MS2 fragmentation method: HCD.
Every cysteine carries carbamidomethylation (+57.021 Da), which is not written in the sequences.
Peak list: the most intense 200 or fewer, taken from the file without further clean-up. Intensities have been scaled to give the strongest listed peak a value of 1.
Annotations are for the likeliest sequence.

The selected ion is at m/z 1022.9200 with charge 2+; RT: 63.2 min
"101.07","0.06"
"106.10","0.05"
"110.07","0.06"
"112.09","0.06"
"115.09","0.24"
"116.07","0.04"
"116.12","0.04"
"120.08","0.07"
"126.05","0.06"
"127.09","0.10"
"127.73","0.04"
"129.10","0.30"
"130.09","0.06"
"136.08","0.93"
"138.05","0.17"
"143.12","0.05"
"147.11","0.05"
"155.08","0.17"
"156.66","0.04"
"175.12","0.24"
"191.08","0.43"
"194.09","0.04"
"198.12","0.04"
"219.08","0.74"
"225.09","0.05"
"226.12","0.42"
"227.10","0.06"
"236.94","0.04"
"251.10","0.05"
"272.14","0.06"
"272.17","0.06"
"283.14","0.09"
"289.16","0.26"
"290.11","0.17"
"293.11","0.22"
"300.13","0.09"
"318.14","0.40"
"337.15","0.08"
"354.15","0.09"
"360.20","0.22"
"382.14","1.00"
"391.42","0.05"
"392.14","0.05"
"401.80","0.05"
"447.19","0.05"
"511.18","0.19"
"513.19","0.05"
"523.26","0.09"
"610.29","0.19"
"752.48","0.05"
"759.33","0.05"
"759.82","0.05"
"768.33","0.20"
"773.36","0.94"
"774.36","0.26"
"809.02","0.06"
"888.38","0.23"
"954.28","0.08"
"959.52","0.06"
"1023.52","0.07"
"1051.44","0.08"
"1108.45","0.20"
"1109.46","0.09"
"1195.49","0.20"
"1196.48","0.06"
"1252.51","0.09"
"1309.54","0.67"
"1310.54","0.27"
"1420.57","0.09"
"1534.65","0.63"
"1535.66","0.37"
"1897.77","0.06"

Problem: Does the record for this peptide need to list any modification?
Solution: Yes. Modification(s): oxidation on M1.

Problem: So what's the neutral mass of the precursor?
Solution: The m/z less the proton mass (1.00728), all multiplied by 2, is 2043.825 Da.

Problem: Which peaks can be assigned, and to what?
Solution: 175.12 is y1 +R, 289.16 is y3 +GG, 360.20 is y4 +A, 523.26 is y5 +Y, 610.29 is y6 +S, 773.36 is y7 +Y, 888.38 is y8 +D, 1051.44 is y9 +Y, 1108.45 is y10 +G, 1195.49 is y11 +S, 1252.51 is y12 +G, 1309.54 is y13 +G, 1534.65 is y15 +PQ, 219.08 is b2 +M[+15.9949]A, 382.14 is b3 +Y, 511.18 is b4 +E, 272.14 is y3-NH3, 1420.57 is y14-NH3, 155.08 is b2-CH4SO, 318.14 is b3-CH4SO, 447.19 is b4-CH4SO, 191.08 is a2, 354.15 is a3, 198.12 is int(PQ-CO), 226.12 is int(PQ), 227.10 is int(EP), 251.10 is int(YS), 283.14 is int(PQG), 293.11 is int(YE), 101.07 is Imm-Q, 112.09 is Imm-R-NH3, 136.08 is Imm-Y, 774.36 is y7 13C, 1310.54 is y13 13C, 1535.66 is y15 13C

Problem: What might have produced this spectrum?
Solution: M[+15.9949]AYEPQGGSGYDYSYAGGR 99%

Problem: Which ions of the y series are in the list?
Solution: y1, y3, y4, y5, y6, y7, y8, y9, y10, y11, y12, y13 and y15.

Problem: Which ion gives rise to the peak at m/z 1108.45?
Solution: The peak at m/z 1108.45 is y10: the last 10 residues (GYDYSYAGGR), charge 1+.

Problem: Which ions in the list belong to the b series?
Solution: b2, b3 and b4.